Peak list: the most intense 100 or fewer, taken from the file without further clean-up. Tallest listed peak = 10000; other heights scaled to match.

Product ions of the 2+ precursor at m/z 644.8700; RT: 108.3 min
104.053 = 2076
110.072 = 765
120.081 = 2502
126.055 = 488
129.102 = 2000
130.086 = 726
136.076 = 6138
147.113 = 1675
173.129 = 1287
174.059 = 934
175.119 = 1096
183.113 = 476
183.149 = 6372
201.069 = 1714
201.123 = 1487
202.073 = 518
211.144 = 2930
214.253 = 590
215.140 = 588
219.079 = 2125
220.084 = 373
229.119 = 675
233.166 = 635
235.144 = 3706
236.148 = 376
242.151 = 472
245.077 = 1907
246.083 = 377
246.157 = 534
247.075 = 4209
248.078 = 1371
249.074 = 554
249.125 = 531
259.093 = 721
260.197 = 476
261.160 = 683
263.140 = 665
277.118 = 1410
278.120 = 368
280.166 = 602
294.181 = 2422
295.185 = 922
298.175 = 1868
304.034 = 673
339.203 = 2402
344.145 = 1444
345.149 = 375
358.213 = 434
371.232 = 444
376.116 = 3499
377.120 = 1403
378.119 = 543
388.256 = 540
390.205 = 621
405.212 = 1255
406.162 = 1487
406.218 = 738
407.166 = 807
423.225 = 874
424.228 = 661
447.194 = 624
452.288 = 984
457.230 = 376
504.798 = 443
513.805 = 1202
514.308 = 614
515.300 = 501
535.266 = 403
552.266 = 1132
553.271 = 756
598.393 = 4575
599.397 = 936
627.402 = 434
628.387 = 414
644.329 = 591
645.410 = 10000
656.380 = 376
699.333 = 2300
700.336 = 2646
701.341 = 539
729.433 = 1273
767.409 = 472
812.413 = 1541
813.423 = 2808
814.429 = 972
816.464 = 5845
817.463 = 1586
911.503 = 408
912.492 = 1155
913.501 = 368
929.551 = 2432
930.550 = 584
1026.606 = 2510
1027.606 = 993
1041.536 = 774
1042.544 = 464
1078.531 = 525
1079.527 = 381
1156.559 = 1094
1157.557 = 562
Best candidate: VYPLSMPIQIK (prob. 0.99)
PTMs: none
Backbone bonds with an ion: 8 of 10
From protein: Uncharacterized protein (HCBAA847_1446, A0AAI8MNC9)
Neutral mass: 1287.725 Da
Fragment matches: y1 +K = 147.11; y2 +I = 260.20; y3 +Q = 388.26; y5 +PI = 598.39; y6 +M = 729.43; y7 +S = 816.46; y8 +L = 929.55; y9 +P = 1026.61; y9 2+ = 513.81; b2 +VY = 263.14; y1-H2O = 129.10; y1-NH3 = 130.09; y3-NH3 = 371.23; y9-H2O 2+ = 504.80; a2 = 235.14; int. PLS-H2O = 280.17; int. PLS = 298.18; int. PIQ = 339.20; int. PIQI = 452.29; imm(M) = 104.05; imm(Y) = 136.08; a2 isotope = 236.15; y9 2+ isotope = 514.31; y5 isotope = 599.40; y7 isotope = 817.46; y8 isotope = 930.55; y9 isotope = 1027.61
Further peaks fit a co-eluting peptide: MDEVIFEEFK (2+, m/z 643.80): b2 = 247.08; y2 = 294.18; b3 = 376.12; y3 = 423.23; y4 = 552.27; y5 = 699.33

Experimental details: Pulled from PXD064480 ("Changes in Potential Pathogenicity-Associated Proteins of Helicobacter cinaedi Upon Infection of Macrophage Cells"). The origin of the sample is Helicobacter cinaedi CCUG 18818 = ATCC BAA-847. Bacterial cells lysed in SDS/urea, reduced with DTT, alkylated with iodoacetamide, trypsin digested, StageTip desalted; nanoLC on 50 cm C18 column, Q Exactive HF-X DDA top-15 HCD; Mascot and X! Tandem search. Experimental condition: strain: ATCC BAA-847. For digestion, trypsin was used.